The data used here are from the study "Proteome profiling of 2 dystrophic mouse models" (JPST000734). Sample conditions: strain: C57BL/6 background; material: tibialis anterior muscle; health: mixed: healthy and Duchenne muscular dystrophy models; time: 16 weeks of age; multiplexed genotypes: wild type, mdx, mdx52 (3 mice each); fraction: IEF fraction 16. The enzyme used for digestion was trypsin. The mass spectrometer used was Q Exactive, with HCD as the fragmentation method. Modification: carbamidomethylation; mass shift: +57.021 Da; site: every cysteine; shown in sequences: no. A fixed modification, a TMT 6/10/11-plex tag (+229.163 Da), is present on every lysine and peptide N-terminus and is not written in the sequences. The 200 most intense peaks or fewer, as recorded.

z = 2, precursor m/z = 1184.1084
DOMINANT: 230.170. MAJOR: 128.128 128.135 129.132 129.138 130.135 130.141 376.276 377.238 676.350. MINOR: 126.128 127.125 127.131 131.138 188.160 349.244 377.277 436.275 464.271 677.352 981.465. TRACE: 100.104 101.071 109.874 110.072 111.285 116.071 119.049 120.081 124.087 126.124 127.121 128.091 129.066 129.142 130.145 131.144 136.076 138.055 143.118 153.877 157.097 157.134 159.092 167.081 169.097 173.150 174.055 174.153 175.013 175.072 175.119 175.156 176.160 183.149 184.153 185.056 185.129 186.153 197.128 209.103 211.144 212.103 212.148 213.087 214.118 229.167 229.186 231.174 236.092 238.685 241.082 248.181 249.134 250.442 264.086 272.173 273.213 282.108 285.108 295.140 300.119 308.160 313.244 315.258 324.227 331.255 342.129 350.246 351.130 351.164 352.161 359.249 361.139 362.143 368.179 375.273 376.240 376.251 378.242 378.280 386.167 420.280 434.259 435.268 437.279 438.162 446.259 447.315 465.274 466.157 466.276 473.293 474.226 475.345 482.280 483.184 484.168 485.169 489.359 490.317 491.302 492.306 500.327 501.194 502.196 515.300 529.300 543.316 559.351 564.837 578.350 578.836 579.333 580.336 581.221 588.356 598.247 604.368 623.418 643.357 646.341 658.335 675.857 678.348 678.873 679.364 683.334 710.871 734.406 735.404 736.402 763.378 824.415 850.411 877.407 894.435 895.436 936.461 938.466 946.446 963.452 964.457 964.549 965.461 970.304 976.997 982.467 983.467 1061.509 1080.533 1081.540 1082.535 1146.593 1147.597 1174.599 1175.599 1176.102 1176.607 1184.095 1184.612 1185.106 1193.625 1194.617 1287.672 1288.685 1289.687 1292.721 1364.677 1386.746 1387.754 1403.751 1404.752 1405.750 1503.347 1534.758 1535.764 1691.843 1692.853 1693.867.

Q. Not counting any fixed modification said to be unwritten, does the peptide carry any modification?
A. Yes, namely deamidation on N4.

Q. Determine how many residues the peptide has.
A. Number of residues: 17.

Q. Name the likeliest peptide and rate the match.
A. FSPN(deam)SSNPIIVSCGWDK 98%

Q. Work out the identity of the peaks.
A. immonium F = 120.081; reporter = 126.124; reporter = 126.128; reporter = 127.121; reporter = 127.125; reporter = 127.131; reporter = 128.128; reporter = 128.135; reporter = 129.132; reporter = 129.138; reporter = 129.142; reporter = 130.135; reporter = 130.141; reporter = 130.145; reporter = 131.138; reporter = 131.144; immonium W = 159.092; internal SS = 175.072; internal PI-CO = 183.149; internal PI-CO 13C = 184.153; internal PI = 211.144; internal NP = 212.103; internal PI 13C = 212.148; internal PN(deam) = 213.087; whole tag = 230.170; whole tag 13C = 231.174; internal SPN(deam)-H2O = 282.108; internal SPN(deam) = 300.119; internal PII = 324.227; a1 = 349.244; a1 13C = 350.246; y1-NH3 = 359.249; y1 = 376.276; b1 = 377.238; y1 13C = 377.277; b1 13C = 378.242; y1 13C2 = 378.280; internal SSNP = 386.167; a2 = 436.275; a2 13C = 437.279; b2-H2O = 446.259; b2 = 464.271; b2 13C = 465.274; b2 13C2 = 466.276; y2-H2O = 473.293; y2 = 491.302; y2 13C = 492.306; internal PN(deam)SSN = 501.194; internal PN(deam)SSN 13C = 502.196; b3-H2O = 543.316; internal PN(deam)SSNP = 598.247; b4-H2O = 658.335; b4 = 676.350; b4 13C = 677.352; y4 = 734.406; y4 13C = 735.404; y4 13C2 = 736.402; b5 = 763.378; b6 = 850.411; y5-NH3 = 877.407; y5 = 894.435; y5 13C = 895.436; a7 = 936.461; b7-H2O = 946.446; y6-H2O = 963.452; b7 = 964.457; b7 13C = 965.461; y6 = 981.465; y6 13C = 982.467; y6 13C2 = 983.467; b8 = 1061.509; y7 = 1080.533; y7 13C = 1081.540; y7 13C2 = 1082.535; a9 = 1146.593; a9 13C = 1147.597; b9 = 1174.599; p-NH3 2+ = 1175.599; p-NH3 2+ 13C = 1176.102; p-NH3 2+ 13C2 = 1176.607; y8 = 1193.625; b10 = 1287.672; b10 13C = 1288.685; b10 13C2 = 1289.687; b11 = 1386.746; b11 13C = 1387.754; y10 = 1403.751; y10 13C = 1404.752; y10 13C2 = 1405.750